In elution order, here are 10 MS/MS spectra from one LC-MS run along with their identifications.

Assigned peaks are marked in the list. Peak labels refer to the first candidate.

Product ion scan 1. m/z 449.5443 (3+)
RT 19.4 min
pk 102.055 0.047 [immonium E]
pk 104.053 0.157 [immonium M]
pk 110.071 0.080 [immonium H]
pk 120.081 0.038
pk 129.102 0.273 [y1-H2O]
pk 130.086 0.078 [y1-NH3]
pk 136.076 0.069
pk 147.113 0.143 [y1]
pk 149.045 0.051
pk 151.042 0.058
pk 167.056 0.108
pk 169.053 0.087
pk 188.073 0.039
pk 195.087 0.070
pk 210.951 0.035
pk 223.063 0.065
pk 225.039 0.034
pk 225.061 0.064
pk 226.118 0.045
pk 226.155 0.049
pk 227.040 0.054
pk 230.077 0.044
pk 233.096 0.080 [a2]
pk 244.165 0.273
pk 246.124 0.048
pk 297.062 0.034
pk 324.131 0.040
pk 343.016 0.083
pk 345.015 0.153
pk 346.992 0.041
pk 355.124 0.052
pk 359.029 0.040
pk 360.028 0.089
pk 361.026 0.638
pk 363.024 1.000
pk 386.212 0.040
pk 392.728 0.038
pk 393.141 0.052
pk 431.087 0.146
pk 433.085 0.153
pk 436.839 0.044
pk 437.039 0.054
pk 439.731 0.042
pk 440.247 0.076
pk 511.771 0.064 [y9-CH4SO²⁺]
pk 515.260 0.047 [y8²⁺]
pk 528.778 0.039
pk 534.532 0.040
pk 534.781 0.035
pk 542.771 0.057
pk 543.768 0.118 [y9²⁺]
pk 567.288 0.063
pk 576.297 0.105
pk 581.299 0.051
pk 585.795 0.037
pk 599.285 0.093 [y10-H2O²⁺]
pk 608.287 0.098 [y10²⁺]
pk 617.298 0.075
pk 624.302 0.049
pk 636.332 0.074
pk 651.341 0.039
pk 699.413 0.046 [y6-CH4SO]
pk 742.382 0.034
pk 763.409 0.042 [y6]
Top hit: MEGHEAM[+15.9949]ERLK
Chance of being right: 0.99
Chemical formula: C54H91N17O19S2 | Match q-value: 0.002 | Protein: Transcriptional repressor p66-beta (Gatad2b, Q8VHR5) | Protein positions: 34-44 | Protein's organism: Mus musculus

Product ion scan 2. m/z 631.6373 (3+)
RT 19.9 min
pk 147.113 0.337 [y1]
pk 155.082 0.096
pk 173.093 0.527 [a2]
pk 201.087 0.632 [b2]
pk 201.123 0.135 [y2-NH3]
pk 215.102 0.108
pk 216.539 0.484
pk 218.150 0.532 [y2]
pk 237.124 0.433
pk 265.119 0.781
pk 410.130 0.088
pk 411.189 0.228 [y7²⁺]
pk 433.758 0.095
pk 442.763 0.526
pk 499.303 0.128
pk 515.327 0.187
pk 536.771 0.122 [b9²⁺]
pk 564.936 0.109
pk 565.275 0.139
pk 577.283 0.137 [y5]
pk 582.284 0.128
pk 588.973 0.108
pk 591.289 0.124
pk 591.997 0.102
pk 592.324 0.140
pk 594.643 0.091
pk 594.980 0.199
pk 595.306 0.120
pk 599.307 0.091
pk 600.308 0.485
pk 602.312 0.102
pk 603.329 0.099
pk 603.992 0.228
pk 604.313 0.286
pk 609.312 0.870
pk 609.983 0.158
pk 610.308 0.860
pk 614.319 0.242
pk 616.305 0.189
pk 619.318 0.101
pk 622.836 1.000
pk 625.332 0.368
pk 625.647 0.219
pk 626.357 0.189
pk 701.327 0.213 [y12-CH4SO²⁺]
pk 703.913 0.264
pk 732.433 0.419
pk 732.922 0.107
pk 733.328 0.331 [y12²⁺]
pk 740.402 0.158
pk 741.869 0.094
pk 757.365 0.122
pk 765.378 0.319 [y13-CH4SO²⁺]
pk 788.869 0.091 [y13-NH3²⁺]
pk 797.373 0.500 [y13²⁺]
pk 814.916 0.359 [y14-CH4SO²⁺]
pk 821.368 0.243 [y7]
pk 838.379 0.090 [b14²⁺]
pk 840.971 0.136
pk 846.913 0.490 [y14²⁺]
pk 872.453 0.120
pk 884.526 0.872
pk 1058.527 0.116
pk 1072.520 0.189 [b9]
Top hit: AEVKERTEEPM[+15.9949]ETEAK
Chance of being right: 0.90
Chemical formula: C77H129N21O32S | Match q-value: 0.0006 | Protein: Chromodomain-helicase-DNA-binding protein 4 (Chd4, Q6PDQ2) | Protein positions: 1624-1639 | Protein's organism: Mus musculus

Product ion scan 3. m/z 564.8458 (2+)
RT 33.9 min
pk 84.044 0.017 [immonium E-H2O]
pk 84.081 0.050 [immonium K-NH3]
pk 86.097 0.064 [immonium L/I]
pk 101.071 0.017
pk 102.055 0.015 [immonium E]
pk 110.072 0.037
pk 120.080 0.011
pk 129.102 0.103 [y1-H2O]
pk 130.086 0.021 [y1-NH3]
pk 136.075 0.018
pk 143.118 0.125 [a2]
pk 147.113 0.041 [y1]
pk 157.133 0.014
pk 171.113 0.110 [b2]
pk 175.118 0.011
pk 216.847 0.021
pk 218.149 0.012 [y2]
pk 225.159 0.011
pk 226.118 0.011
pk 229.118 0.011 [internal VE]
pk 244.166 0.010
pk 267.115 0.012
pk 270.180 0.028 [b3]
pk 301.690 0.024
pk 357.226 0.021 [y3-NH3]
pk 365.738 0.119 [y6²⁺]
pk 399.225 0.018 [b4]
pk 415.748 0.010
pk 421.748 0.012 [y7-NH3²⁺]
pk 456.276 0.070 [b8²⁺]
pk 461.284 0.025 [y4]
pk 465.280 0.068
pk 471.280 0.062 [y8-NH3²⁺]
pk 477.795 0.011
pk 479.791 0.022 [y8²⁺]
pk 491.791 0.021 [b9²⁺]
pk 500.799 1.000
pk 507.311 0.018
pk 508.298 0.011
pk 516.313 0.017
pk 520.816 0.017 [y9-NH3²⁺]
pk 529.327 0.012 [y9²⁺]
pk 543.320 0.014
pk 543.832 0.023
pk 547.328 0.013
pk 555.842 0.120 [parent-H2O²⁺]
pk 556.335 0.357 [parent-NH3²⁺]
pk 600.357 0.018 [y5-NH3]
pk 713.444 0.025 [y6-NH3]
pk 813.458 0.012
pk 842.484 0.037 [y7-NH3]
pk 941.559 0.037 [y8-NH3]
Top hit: AVVEIRSRAK
Chance of being right: 0.99
Chemical formula: C48H89N17O14 | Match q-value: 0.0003 | Protein: HECT domain E3 ubiquitin protein ligase 4 (Hectd4, E9Q2E4) | Protein positions: 3591-3600 | Protein's organism: Mus musculus

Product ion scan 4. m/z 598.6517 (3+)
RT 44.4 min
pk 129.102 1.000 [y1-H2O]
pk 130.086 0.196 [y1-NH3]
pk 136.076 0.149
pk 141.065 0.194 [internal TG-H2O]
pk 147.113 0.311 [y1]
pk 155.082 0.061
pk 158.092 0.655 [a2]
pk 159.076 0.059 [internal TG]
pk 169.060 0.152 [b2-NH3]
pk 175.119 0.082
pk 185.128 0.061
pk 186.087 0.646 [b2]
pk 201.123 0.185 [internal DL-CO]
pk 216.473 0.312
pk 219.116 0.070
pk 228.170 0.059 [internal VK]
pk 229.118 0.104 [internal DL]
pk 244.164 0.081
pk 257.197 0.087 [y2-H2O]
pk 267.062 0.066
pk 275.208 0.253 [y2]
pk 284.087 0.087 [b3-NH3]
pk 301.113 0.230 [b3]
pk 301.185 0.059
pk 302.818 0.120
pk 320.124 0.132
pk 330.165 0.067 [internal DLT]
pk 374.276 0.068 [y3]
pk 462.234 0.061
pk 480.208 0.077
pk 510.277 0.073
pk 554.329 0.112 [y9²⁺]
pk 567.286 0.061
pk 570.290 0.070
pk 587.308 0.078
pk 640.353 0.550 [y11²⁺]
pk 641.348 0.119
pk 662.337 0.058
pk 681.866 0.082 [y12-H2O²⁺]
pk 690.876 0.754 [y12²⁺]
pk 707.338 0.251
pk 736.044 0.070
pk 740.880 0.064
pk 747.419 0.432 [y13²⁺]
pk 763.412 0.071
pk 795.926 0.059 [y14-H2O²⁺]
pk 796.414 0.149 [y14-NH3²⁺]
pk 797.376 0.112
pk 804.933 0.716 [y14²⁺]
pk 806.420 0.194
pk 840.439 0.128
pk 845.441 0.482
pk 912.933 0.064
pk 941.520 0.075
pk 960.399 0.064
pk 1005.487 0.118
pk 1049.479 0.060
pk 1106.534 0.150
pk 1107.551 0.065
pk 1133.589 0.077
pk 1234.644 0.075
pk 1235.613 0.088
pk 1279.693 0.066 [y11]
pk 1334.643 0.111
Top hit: NADLTGDETSRLFVKK
Chance of being right: 0.99
Chemical formula: C77H128N22O27 | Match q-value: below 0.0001 | Protein: YEATS domain-containing protein 2 (Yeats2, Q3TUF7) | Protein positions: 194-209 | Protein's organism: Mus musculus

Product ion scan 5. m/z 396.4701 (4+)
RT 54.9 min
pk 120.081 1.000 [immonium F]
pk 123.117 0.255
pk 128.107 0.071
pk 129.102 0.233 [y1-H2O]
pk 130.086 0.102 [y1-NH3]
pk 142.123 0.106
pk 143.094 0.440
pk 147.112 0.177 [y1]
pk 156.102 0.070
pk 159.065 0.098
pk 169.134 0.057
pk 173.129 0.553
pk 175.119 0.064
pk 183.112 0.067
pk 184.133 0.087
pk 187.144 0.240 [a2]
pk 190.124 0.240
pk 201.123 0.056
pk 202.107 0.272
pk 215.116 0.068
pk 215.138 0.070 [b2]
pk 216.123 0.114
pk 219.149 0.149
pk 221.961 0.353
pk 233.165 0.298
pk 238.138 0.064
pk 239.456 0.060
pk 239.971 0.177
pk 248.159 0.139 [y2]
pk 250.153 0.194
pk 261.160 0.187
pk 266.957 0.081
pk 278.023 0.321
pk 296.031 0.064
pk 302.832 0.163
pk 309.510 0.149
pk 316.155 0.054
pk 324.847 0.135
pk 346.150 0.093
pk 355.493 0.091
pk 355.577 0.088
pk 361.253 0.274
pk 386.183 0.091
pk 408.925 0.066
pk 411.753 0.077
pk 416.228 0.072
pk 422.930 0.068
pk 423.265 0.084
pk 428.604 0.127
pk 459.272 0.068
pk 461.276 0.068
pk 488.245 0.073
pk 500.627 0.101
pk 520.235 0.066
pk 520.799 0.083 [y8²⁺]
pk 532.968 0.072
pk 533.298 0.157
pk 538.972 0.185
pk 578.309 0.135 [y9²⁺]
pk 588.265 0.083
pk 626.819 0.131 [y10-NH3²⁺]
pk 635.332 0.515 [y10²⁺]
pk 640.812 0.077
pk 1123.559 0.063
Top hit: LTVNDFVRDKFTK
Chance of being right: 0.99
Chemical formula: C72H115N19O21 | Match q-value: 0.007 | Protein: Electrogenic aspartate/glutamate antiporter SLC25A12, mitochondrial (Slc25a12, Q8BH59) | Protein positions: 407-419 | Protein's organism: Mus musculus

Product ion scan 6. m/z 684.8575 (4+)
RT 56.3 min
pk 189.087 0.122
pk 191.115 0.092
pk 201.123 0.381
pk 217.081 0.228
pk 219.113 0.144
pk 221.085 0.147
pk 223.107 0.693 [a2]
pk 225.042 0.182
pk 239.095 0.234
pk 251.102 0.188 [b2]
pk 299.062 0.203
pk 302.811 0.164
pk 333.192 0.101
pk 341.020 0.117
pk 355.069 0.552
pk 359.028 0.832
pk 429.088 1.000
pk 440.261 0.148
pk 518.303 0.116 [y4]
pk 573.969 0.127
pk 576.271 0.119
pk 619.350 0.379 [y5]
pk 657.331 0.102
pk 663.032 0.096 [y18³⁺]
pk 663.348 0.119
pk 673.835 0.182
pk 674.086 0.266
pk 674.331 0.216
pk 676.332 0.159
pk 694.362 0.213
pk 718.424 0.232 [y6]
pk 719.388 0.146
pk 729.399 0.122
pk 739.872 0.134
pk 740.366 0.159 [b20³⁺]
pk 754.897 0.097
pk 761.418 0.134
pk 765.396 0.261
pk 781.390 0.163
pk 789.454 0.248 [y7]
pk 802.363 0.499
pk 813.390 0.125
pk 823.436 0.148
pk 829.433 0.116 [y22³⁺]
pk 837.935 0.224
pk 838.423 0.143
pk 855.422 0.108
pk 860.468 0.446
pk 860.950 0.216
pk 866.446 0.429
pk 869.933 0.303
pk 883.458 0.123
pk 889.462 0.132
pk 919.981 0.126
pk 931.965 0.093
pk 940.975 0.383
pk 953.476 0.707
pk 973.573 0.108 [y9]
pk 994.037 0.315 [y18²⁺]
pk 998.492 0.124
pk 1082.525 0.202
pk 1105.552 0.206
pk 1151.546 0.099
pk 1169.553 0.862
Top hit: SYENQKPPFDAKNPFLAAVTTNRK
Chance of being right: 0.90
Chemical formula: C123H190N34O37 | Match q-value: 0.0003 | Protein: NADPH--cytochrome P450 reductase (Por, P37040) | Protein positions: 268-291 | Protein's organism: Mus musculus
Further peaks fit a co-eluting peptide: SLSESTATM[+15.9949]LWK (2+, m/z 685.34): 201.123 b2; 333.192 y2; 694.362 y5; 765.396 y6; 866.446 y7; 953.476 y8; 1169.553 y10

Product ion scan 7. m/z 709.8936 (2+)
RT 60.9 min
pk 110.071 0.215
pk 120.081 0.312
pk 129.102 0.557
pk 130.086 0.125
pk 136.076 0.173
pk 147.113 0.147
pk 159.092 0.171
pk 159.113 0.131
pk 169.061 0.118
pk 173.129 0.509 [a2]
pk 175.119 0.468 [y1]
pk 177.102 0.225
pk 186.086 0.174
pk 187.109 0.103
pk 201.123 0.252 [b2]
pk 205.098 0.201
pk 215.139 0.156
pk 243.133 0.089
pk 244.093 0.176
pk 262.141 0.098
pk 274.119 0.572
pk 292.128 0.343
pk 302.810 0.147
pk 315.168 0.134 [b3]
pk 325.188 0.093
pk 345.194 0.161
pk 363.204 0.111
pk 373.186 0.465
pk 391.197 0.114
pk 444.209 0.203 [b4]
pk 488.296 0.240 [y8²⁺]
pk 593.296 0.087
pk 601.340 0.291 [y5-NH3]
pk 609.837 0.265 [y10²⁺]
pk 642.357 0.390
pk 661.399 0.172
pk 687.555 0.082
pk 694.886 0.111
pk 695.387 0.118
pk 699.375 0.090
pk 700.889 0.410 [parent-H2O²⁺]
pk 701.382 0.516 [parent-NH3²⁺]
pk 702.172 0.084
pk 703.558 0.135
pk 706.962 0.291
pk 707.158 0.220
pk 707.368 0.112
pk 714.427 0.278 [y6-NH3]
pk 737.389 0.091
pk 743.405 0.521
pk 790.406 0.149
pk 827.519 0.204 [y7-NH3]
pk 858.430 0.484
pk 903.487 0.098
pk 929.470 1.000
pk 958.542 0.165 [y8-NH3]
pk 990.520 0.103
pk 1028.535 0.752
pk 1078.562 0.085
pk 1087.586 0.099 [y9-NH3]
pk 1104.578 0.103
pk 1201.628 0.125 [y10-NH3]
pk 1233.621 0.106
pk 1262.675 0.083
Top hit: SINEMLLSRLSR
Chance of being right: 0.90
Chemical formula: C59H107N19O19S | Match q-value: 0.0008 | Protein: HECT domain E3 ubiquitin protein ligase 4 (Hectd4, E9Q2E4) | Protein positions: 475-486 | Protein's organism: Mus musculus
Further peaks fit a co-eluting peptide: GFSVVADTPELQR (2+, m/z 709.87): 205.098 b2; 292.128 b3; 391.197 b4; 642.357 y5; 743.405 y6; 858.430 y7; 929.470 y8; 1028.535 y9

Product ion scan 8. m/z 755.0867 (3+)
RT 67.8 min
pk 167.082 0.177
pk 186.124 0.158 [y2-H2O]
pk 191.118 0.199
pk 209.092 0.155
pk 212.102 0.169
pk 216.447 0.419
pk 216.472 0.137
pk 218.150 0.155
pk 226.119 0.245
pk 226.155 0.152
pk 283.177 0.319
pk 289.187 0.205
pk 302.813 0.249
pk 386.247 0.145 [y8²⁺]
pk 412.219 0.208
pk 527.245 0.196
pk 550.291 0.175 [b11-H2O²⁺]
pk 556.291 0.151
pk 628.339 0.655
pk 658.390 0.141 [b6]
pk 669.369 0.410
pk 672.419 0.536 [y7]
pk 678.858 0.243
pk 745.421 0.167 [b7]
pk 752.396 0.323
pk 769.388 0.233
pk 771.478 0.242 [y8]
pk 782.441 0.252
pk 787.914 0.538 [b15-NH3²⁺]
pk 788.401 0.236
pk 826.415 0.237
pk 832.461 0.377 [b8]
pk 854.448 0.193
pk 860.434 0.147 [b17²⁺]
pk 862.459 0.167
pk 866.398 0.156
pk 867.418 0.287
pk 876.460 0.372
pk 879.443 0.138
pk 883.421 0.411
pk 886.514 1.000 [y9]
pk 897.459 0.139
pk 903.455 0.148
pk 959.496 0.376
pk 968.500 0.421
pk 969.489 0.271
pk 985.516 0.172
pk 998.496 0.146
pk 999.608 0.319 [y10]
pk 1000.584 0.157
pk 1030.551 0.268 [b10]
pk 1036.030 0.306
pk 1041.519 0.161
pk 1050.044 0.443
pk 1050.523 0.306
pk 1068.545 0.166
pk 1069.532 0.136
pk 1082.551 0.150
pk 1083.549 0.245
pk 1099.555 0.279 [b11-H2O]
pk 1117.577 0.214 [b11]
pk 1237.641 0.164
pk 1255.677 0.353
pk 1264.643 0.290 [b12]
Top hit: SSTRLISSPTSFIDVGARLAGK
Chance of being right: 0.90
Chemical formula: C98H167N29O32 | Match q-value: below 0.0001 | Protein: Myotubularin-related protein 13 (Sbf2, E9PXF8) | Protein positions: 1295-1316 | Protein's organism: Mus musculus

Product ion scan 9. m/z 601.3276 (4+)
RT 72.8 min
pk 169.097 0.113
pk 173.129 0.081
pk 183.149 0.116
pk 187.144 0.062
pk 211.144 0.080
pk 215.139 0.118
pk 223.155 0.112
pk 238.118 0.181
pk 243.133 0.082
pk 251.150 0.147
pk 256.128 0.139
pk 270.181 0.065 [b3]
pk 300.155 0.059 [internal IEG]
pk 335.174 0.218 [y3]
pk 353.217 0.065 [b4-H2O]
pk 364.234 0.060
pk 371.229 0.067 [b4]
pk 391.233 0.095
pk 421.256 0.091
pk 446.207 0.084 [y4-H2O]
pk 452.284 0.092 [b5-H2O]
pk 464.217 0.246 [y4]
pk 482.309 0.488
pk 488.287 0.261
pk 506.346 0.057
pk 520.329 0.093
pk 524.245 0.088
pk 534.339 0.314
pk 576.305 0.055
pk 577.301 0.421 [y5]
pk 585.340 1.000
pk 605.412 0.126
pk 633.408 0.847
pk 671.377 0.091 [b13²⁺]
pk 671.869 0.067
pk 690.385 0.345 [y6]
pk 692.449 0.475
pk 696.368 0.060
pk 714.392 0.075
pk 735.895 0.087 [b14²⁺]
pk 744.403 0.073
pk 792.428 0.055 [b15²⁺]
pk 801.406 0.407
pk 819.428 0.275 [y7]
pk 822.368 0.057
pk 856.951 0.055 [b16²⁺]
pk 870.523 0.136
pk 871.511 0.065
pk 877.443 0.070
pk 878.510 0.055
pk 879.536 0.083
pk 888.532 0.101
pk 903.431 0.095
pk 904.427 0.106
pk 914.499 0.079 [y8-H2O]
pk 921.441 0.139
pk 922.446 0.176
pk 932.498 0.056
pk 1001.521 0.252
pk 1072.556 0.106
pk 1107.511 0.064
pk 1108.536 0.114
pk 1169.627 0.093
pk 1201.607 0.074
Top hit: GVITVKDGKTLNDELEIIEGMK
Chance of being right: 0.90
Chemical formula: C104H180N26O36S | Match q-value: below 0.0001 | Protein: 60 kDa heat shock protein, mitochondrial (Hspd1, P63038) | Protein positions: 197-218 | Protein's organism: Mus musculus
Further peaks fit a co-eluting peptide: HIIGLVPASISEPPPFK (3+, m/z 601.34): 251.150 b2; 364.234 b3; 391.233 y3; 421.256 b4; 488.287 y4; 534.339 b5; 585.340 y5; 633.408 b6; 888.532 b9; 1169.627 y11

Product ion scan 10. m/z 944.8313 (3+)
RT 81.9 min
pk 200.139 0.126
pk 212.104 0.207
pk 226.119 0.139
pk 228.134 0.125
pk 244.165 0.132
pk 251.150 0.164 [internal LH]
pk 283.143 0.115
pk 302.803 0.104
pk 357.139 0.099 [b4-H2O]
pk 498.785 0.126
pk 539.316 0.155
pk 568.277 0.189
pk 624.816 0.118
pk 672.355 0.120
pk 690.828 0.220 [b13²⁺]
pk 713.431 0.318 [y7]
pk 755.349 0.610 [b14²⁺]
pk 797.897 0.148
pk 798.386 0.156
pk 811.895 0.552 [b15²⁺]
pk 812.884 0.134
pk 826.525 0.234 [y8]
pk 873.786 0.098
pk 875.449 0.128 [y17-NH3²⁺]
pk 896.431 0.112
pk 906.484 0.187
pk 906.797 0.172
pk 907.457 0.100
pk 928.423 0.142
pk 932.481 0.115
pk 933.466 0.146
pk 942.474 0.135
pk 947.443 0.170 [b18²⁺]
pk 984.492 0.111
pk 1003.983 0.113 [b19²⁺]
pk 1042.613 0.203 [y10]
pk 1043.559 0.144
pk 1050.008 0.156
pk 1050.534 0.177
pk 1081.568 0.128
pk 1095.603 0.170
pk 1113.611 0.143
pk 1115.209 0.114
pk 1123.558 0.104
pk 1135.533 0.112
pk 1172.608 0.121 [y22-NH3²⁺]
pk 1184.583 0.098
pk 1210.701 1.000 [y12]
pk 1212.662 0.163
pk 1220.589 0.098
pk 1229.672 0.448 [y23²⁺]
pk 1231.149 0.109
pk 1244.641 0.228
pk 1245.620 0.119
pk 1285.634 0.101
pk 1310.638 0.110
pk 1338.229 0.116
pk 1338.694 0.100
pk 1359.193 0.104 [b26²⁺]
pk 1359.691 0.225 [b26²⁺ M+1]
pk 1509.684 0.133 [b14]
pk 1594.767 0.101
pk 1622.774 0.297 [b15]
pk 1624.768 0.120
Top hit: SASEPSLHRTQADELPACLLSAARLVP
Chance of being right: 0.90
Chemical formula: C121H202N36O40S | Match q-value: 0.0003 | Protein: Serine/threonine-protein kinase A-Raf (Araf, P04627) | Protein positions: 578-604 | Protein's organism: Mus musculus

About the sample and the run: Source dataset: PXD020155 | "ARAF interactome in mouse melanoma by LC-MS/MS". Sampled organism(s): Mus musculus. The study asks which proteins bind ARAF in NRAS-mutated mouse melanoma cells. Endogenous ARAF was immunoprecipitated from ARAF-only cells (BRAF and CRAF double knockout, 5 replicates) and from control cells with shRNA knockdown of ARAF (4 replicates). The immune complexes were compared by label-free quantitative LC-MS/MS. Sample conditions: strain: NRAS-mutated mouse melanoma cells; material: cultured melanoma cells; medium: HAM F-12 with 10% fetal bovine serum; extract: anti-ARAF immunoprecipitation, on-bead tryptic digest. Proteins were subjected to digestion with trypsin. Instrument: Q Exactive HF-X (fragmentation by HCD).